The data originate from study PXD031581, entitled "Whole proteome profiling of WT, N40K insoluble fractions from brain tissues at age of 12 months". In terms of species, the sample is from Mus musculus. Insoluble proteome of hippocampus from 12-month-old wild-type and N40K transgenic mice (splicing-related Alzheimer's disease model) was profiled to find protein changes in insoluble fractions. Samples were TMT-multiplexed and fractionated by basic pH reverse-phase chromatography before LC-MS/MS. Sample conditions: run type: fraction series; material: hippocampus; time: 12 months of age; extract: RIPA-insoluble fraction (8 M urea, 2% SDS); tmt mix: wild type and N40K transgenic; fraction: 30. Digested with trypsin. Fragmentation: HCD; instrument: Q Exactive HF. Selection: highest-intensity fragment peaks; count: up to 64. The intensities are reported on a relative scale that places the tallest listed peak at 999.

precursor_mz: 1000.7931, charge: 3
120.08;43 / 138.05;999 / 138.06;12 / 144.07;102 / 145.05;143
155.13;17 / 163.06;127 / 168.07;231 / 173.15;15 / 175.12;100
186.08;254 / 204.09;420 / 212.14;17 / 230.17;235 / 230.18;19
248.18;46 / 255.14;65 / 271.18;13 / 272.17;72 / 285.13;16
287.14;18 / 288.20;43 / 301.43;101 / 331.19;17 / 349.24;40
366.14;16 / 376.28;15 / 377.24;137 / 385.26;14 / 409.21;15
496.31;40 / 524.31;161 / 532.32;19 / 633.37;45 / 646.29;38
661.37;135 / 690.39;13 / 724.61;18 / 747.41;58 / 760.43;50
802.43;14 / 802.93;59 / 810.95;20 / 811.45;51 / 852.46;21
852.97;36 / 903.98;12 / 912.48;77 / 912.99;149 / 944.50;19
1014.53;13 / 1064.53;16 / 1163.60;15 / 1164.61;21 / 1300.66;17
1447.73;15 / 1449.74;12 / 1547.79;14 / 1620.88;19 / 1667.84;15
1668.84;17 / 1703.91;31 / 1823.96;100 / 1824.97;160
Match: [+229.1629]-FFHVN[+1378.4757]GSAFLPR as its M+1 isotope - very likely, 90%
Modified residues: a TMT 6/10/11-plex tag on the N-terminus and an N-glycan of composition HexNAc2Hex6 on N5; Monoisotopic mass: 2998.3532 Da; Explained intensity: 79%; Bond coverage: 10 of 11; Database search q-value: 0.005; Organism: Mus musculus; Observed mass: 2999.357 Da (M+1 peak); Residues whose order the peaks leave open: S7-A8
Labelled peaks:
m/z 120.08: imm. F
m/z 138.05: oxonium HexNAc fragment
m/z 144.07: oxonium HexNAc fragment
m/z 168.07: oxonium HexNAc-2H2O
m/z 175.12: y1
m/z 186.08: oxonium HexNAc-H2O
m/z 204.09: oxonium HexNAc
m/z 230.17: intact tag
m/z 255.14: y2-17
m/z 272.17: y2
m/z 285.13: FH internal
m/z 331.19: b3^2+
m/z 349.24: a1
m/z 366.14: oxonium HexHexNAc
m/z 377.24: b1
m/z 385.26: y3
m/z 496.31: a2
m/z 524.31: b2
m/z 532.32: y4
m/z 633.37: a3
m/z 661.37: b3
m/z 690.39: y6
m/z 747.41: y7
m/z 760.43: b4
m/z 810.95: Y0^2+
m/z 811.45: Y0^2+ iso1
m/z 912.48: Y1^2+
m/z 912.99: Y1^2+ iso1
m/z 1620.88: Y0
m/z 1823.96: Y1
m/z 1824.97: Y1 iso1